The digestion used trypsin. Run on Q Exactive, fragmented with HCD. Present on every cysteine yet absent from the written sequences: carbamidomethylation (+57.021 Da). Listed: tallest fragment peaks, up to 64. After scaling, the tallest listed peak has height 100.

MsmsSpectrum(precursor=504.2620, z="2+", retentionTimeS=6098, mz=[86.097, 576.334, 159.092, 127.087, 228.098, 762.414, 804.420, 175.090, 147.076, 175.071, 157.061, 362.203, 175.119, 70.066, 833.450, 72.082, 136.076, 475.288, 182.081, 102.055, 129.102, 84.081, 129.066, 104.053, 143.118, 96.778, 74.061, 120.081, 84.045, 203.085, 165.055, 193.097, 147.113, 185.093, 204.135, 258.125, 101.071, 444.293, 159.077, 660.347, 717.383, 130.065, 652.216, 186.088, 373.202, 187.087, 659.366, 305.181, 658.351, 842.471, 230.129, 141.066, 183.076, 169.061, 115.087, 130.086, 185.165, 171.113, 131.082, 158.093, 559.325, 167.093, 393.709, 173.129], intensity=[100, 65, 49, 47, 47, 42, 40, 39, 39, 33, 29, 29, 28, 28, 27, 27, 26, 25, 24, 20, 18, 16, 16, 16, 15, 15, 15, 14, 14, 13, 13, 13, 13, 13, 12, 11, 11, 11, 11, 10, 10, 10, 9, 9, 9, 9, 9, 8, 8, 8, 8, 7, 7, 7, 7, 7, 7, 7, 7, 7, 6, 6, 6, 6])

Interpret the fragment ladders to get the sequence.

With m/z 504.2620 and charge 2+, the precursor has a neutral mass of 1006.509 Da.

In the y series, reading runs from the C-terminus and begins at water plus a proton (19.018):
y1 147.113: +128.095 = K
y2 204.135: +57.022 = G
y3 305.181: +101.046 = T
y4 362.203: +57.022 = G
y5 475.288: +113.085 = L/I
y6 576.334: +101.046 = T
y7 762.414: +186.080 = W
y8 833.450: +71.036 = A
What remains between the final y ion and the whole peptide (MH+)? 174.07 = maybe S + S

Result: [174.07 Da]AWTLGTGK, incomplete where a mass is shown. Any L could be I.

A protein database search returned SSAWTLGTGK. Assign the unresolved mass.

SS accounts for the 174.07 gap (calc. 174.064).
The peptide's calculated mass is 1006.508 Da.

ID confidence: 99%
What each peak is: 86.097 imm. L/I, 576.334 y6, 159.092 imm. W, 228.098 b3-H2O, 762.414 y7, 147.076 a2, 175.071 b2, 157.061 b2-H2O, 362.203 y4, 833.450 y8, 475.288 y5, 129.102 y1-H2O, 84.081 imm. K-NH3, 143.118 int(LG-CO), 74.061 imm. T, 147.113 y1, 204.135 y2, 258.125 int(AW), 159.077 int(SA), 305.181 y3, 230.129 int(AW-CO), 141.066 int(SA-H2O), 130.086 y1-NH3, 171.113 int(LG), 131.082 int(SA-CO)